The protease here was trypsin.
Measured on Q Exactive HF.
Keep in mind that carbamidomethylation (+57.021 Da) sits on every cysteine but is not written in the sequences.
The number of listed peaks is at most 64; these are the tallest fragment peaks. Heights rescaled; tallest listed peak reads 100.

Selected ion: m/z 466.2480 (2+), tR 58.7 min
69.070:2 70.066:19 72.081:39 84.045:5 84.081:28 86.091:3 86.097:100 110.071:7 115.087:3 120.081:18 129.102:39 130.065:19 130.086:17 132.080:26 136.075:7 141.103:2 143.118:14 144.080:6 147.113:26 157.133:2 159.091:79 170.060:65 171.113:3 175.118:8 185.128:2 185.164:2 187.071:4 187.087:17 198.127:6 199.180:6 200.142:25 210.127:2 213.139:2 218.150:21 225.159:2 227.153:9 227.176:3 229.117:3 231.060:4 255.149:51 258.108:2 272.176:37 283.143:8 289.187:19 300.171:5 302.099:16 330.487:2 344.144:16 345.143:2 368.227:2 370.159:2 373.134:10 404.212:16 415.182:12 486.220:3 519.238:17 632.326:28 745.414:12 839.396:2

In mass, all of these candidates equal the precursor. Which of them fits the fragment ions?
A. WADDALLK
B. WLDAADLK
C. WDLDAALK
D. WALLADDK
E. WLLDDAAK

E, peptide WLLDDAAK.

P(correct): 99%
Fragment ions: immonium K-NH3 (84.081) | immonium L/I (86.097) | y1-H2O (129.102) | y1-NH3 (130.086) | y1 (147.113) | immonium W (159.091) | internal DA (187.071) | internal LL-CO (199.180) | y2 (218.150) | internal LL (227.176) | internal LD (229.117) | internal DD (231.060) | internal DAA (258.108) | a2 (272.176) | y3 (289.187) | b2 (300.171) | internal DDA (302.099) | internal LDD (344.144) | internal DDAA (373.134) | y4 (404.212) | internal LDDA (415.182) | y5 (519.238) | y6 (632.326) | y7 (745.414)